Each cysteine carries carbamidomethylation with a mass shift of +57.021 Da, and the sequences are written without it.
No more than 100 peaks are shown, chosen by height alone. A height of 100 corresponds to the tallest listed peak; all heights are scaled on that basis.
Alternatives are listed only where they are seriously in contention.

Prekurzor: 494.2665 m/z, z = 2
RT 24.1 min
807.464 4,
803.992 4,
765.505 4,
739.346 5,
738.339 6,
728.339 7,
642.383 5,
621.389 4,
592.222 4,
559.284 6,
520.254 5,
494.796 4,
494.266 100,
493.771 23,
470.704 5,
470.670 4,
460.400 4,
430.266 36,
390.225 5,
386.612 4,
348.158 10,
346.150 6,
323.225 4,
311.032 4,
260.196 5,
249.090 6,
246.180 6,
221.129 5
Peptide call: [Gln->pyro-Glu]-QPHGPVELK (90%)
Molecular formula: C45H70N12O13 | Error: -0.1 ppm | Explained intensity: 44% | Bond coverage: 3 of 8 | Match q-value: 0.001 | Source protein: Succinate dehydrogenase [ubiquinone] flavoprotein subunit, mitochondrial (CTHT_0057970, G0SCP6) | Position in protein: 617-625 | Organism: Chaetomium thermophilum | Measured neutral mass: 986.518 Da | Residues the ladder does not order: Q1-P2, G4-E7, L8-K9
Ion assignments:
ion	m/z
precursor++	494.266
b(7)	728.339
b(3)	346.150
y(2)	260.196
y(7)++	390.225
y(6)	642.383

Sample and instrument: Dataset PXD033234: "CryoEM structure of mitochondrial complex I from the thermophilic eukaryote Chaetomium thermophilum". Source organism: Thermochaetoides thermophila. Conditions of this sample: material: purified mitochondrial complex I. Protease for the digest: trypsin. Peptides were fragmented with HCD and the spectra were recorded on Orbitrap Fusion Lumos.